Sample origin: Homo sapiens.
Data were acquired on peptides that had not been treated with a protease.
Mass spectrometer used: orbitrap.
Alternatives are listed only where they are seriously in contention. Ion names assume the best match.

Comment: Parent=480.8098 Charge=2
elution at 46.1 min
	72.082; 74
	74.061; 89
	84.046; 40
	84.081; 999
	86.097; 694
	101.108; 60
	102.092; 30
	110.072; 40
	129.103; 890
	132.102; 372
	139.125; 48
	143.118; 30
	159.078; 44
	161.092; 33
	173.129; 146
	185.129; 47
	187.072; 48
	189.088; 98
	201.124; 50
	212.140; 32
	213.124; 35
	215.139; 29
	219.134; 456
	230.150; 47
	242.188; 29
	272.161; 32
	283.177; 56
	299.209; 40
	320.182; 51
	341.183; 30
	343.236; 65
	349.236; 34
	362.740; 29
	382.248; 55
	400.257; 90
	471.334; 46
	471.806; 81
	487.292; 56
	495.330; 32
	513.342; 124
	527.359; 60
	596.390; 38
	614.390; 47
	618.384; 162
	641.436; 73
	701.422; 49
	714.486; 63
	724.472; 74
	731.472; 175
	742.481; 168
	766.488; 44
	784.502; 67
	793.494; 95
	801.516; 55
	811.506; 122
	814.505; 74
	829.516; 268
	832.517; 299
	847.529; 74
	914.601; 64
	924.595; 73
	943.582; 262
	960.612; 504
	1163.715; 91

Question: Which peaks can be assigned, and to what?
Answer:
132.102	y1 +I
219.134	y2 +S
320.182	y3 +T
618.384	y6 +KGL
731.472	y7 +L
832.517	y8 +T
230.150	b2 +KT
343.236	b3 +L
471.334	b4 +K
641.436	b6 +GL
742.481	b7 +T
829.516	b8 +S
201.124	y2-H2O
814.505	y8-H2O
212.140	b2-H2O
213.124	b2-NH3
724.472	b7-H2O
362.740	b7-H2O^2+
811.506	b8-H2O
101.108	a1
714.486	a7
801.516	a8
471.806	p-H2O^2+
960.612	p
161.092	TS-CO internal
189.088	TS internal
215.139	TL internal
242.188	LK internal
272.161	GLT internal
299.209	LKG internal
400.257	TLKG internal
74.061	immonium T
84.081	immonium K-NH3
86.097	immonium L/I

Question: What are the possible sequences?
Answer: KTLKGLTSI
Estimated probability: 99%

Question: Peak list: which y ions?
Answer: y1, y2, y3, y6, y7 and y8.

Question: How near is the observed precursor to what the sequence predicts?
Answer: The theoretical value, m/z 480.8080, yields a relative error of +3.7 ppm.

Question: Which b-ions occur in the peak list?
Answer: b2, b3, b4, b6, b7 and b8.

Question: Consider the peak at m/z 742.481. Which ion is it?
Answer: The ion observed at m/z 742.481 is b7. It represents the first 7 residues (KTLKGLT), charge 1+.